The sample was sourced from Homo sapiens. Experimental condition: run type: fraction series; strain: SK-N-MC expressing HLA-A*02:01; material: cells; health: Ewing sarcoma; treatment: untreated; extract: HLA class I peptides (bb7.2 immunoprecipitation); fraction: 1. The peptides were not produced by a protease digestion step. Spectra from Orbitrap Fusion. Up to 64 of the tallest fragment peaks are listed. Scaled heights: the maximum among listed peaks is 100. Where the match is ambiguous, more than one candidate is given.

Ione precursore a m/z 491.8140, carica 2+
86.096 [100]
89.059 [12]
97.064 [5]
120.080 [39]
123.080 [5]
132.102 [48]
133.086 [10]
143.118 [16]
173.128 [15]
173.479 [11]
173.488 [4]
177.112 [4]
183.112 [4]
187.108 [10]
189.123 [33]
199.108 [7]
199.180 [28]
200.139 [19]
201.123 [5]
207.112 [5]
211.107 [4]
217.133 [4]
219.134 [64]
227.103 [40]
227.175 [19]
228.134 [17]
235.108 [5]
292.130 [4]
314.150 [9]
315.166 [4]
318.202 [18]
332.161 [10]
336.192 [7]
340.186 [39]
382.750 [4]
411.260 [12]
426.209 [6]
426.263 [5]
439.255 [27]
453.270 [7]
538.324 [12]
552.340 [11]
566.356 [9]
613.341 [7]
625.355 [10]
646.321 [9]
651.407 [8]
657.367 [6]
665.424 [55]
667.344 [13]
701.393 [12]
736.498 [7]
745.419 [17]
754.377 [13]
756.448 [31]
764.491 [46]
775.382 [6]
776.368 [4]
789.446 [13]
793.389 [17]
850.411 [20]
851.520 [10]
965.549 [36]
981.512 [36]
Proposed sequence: LLPELVVSI [confident]
Mods: none | Elemental formula: C47H83N9O13 | Calculated mass: 981.6110 Da | Precursor error: +2.5 ppm | Explained intensity: 54% | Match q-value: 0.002 | Order not fixed by the main ion series: P3-E4
Annotated peaks: 132.102 -> y1 | 219.134 -> y2 | 318.202 -> y3 | 756.448 -> y7 | 227.175 -> b2 | 453.270 -> b4 | 566.356 -> b5 | 665.424 -> b6 | 764.491 -> b7 | 851.520 -> b8 | 201.123 -> y2-H2O | 199.180 -> a2 | 736.498 -> a7 | 187.108 -> internal VS | 199.108 -> internal PE-CO | 227.103 -> internal PE | 340.186 -> internal LPE | 439.255 -> internal PELV | 538.324 -> internal PELVV | 625.355 -> internal PELVVS | 86.096 -> Imm-L/I
Likely co-fragmented peptide: NISPFSFGL (2+, m/z 491.26): 189.123 -> y2 | 228.134 -> b2 | 315.166 -> b3 | 336.192 -> y3 | 646.321 -> b6 | 667.344 -> y6 | 754.377 -> y7 | 793.389 -> b7 | 850.411 -> b8